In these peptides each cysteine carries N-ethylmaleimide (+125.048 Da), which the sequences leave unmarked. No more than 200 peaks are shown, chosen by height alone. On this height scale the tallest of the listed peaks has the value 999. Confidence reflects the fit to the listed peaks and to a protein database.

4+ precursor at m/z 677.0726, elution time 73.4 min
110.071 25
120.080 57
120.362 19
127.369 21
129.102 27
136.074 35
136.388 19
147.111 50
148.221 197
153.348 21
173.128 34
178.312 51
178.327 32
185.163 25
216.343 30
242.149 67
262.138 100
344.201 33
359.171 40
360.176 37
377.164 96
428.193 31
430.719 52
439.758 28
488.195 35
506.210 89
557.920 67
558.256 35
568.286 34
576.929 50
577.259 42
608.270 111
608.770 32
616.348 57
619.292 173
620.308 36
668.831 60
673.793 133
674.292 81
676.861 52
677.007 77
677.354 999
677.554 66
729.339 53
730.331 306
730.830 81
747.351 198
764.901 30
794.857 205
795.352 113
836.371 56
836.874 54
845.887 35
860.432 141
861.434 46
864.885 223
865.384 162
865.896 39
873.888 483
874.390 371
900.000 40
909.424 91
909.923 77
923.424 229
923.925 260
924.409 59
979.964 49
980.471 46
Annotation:
110.071  immonium H
129.102  y1-H2O
136.074  immonium Y
147.111  y1
242.149  int(IQ)
262.138  y2
377.164  y3
430.719  y7²⁺
488.195  y4-H2O
506.210  y4
608.270  b10²⁺
608.770  b10²⁺ isotope
619.292  y5
673.793  b11²⁺
674.292  b11²⁺ isotope
729.339  y6-H2O
730.331  b12²⁺
730.830  b12²⁺ isotope
747.351  y6
794.857  b13²⁺
795.352  b13²⁺ isotope
836.371  b14-H2O²⁺
836.874  b14-H2O²⁺ isotope
860.432  y7
861.434  y7 isotope
864.885  b15-H2O²⁺
865.384  b15-H2O²⁺ isotope
873.888  b15²⁺
874.390  b15²⁺ isotope
923.424  b16²⁺
923.925  b16²⁺ isotope
979.964  b17²⁺
980.471  b17²⁺ isotope
Candidate: TREGNDLYHEMIETGVIQLEN(+0.98)DK [confident]
PTMs: deamidation on N21 | Formula: C114H181N31O43S | Calculated monoisotopic mass: 2704.2650 Da | Backbone bonds with an ion: 12 of 22 | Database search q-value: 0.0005 | Measured neutral mass: 2704.261 Da | Order not fixed by the main ion series: T1-E10, T14-G15

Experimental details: Species in the dataset: Yarrowia lipolytica and Rhodotorula toruloides. The sample: strain: IFO0880; material: cells; method: label-free data-dependent acquisition, Orbitrap Fusion Lumos. The digestion used trypsin. Fragmentation used: HCD.